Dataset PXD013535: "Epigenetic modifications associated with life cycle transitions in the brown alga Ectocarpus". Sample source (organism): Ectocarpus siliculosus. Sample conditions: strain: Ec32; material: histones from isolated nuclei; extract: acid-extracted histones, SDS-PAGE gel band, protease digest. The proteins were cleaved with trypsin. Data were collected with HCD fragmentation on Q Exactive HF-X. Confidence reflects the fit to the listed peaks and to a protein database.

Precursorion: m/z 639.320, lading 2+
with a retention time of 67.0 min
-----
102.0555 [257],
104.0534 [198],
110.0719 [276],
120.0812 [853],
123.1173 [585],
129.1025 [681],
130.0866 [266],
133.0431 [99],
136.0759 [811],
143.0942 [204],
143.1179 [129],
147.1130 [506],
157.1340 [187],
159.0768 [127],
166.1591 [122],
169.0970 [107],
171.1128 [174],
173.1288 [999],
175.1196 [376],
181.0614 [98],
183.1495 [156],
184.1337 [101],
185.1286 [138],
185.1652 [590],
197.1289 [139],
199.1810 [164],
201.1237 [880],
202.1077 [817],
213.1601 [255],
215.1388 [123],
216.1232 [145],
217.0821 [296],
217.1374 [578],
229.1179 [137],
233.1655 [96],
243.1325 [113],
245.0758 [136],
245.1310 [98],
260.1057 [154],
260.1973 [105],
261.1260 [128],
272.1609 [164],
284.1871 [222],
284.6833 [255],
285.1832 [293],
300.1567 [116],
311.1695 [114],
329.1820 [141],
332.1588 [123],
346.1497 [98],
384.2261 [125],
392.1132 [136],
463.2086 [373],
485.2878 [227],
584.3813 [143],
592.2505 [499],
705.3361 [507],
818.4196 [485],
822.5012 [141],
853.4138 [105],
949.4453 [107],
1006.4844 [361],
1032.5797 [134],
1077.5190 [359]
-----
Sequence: SLAGMLIEGAC[Carbamidomethyl]R
Conf.: 99%
Competing matches: nothing close
Modifications: carbamidomethylation on C11; Calculated mass: 1276.6268 Da; Cleavages seen: 8 of 11; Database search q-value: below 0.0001; Stretches of unproven order: S1-L2, G9-C11
Annotated peaks:
-----
102.0555 [257] (Imm-E),
104.0534 [198] (Imm-M),
110.0719 [276] (none),
120.0812 [853] (none),
123.1173 [585] (none),
129.1025 [681] (none),
130.0866 [266] (none),
133.0431 [99] (Imm-C(cam)),
136.0759 [811] (none),
143.0942 [204] (none),
143.1179 [129] (none),
147.1130 [506] (none),
157.1340 [187] (none),
159.0768 [127] (none),
166.1591 [122] (none),
169.0970 [107] (none),
171.1128 [174] (none),
173.1288 [999] (a2),
175.1196 [376] (y1),
181.0614 [98] (none),
183.1495 [156] (none),
184.1337 [101] (none),
185.1286 [138] (none),
185.1652 [590] (none),
197.1289 [139] (none),
199.1810 [164] (none),
201.1237 [880] (b2),
202.1077 [817] (none),
213.1601 [255] (none),
215.1388 [123] (none),
216.1232 [145] (none),
217.0821 [296] (none),
217.1374 [578] (none),
229.1179 [137] (none),
233.1655 [96] (none),
243.1325 [113] (none),
245.0758 [136] (none),
245.1310 [98] (none),
260.1057 [154] (internal-AGM),
260.1973 [105] (none),
261.1260 [128] (none),
272.1609 [164] (b3),
284.1871 [222] (none),
284.6833 [255] (none),
285.1832 [293] (none),
300.1567 [116] (internal-IEG),
311.1695 [114] (b4-H2O),
329.1820 [141] (b4),
332.1588 [123] (none),
346.1497 [98] (none),
384.2261 [125] (none),
392.1132 [136] (none),
463.2086 [373] (y4),
485.2878 [227] (none),
584.3813 [143] (none),
592.2505 [499] (y5),
705.3361 [507] (y6),
818.4196 [485] (y7),
822.5012 [141] (none),
853.4138 [105] (none),
949.4453 [107] (none),
1006.4844 [361] (y9),
1032.5797 [134] (none),
1077.5190 [359] (y10)
-----